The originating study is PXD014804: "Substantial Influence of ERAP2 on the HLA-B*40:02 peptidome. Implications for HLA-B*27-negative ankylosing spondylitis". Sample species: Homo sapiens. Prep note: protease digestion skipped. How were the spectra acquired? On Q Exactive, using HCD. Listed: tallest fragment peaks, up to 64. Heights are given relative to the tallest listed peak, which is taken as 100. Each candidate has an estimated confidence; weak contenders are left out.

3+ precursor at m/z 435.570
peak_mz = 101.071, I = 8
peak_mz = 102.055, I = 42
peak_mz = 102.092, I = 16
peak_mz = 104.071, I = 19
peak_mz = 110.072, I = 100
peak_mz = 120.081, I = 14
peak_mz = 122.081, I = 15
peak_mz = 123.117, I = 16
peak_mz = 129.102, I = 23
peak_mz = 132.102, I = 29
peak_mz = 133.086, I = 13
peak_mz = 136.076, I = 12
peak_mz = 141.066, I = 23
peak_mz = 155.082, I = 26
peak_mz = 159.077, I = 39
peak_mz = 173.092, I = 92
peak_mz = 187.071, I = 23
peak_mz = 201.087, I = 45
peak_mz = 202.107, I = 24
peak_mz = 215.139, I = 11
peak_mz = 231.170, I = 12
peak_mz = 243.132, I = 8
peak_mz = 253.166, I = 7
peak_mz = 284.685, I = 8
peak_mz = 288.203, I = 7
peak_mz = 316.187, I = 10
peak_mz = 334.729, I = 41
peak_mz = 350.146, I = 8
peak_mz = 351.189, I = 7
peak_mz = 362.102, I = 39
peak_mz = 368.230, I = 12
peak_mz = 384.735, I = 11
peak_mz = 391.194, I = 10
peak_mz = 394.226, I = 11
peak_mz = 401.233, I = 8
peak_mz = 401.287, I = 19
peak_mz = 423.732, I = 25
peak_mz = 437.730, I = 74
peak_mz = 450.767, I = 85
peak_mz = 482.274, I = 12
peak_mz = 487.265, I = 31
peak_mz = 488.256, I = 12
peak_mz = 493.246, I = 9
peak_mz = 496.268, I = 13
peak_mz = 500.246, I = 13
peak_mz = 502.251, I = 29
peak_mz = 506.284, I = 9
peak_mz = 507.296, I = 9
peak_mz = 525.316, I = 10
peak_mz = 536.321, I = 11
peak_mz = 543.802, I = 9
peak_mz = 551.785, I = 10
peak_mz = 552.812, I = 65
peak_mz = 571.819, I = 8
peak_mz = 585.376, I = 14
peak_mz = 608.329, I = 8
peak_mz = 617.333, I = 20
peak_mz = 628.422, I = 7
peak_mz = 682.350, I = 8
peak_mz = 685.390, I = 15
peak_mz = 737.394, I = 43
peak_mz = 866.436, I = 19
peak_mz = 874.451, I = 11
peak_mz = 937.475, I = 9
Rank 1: AELRPDSPAHVL [0.99]
PTMs: none | Calculated mass: 1303.6884 Da | Intensity explained: 38% | Bonds covered: 9 of 11 | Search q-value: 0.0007 | Taxon: Homo sapiens | Measured neutral mass: 1303.688 Da
Peak assignments: 102.055 (Imm-E); 110.072 (Imm-H); 132.102 (y1); 173.092 (a2); 201.087 (b2); 231.170 (y2); 368.230 (y3); 482.274 (int. LRPD); 487.265 (y9-18(2+)); 496.268 (y9(2+)); 536.321 (y5); 543.802 (y10-18(2+)); 552.812 (y10(2+)); 608.329 (y11-18(2+)); 617.333 (y11(2+)); 682.350 (b6); 866.436 (b8); 937.475 (b9)